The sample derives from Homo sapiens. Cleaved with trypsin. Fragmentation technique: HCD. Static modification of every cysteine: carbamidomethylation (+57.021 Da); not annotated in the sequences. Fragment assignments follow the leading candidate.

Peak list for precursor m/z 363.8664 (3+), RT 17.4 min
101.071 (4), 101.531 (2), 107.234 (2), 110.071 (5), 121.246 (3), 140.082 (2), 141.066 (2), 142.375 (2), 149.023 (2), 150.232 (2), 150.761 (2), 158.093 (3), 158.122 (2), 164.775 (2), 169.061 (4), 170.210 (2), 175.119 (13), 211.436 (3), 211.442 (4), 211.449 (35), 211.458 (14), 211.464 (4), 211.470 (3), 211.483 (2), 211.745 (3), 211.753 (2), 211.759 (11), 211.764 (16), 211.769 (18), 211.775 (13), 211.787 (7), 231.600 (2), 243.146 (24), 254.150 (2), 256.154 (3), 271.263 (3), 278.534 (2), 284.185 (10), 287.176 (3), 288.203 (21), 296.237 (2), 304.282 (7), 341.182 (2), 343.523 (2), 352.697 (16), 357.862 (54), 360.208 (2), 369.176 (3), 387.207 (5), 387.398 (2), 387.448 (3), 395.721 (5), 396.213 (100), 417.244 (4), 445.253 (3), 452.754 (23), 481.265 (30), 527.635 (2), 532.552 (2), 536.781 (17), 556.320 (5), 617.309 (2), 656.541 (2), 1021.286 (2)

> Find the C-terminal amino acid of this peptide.
The residue is arginine (R).

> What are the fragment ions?
y1+ +R = 175.119; y2+ +I = 288.203; y3+ +Q[Deamidated] = 417.244; y4++ +R = 287.176; y5++ +M = 352.697; y6++ +S = 396.213; y7++ +L = 452.754; y8++ +G = 481.265; y4-NH3+ = 556.320; y6-H2O++ = 387.207; b2-NH3+ = 169.061; b4-NH3+ = 369.176; a1+ = 101.071; a2+ = 158.093; precursor-H2O+++ = 357.862

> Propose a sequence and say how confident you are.
QGLSMRQ[Deamidated]IR, 99%

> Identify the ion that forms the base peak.
m/z 396.213 is y6++: the last 6 residues (SMRQIR), charge 2+.

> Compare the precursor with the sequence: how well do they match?
Calculated m/z 363.8660 implies an error of +1.2 ppm.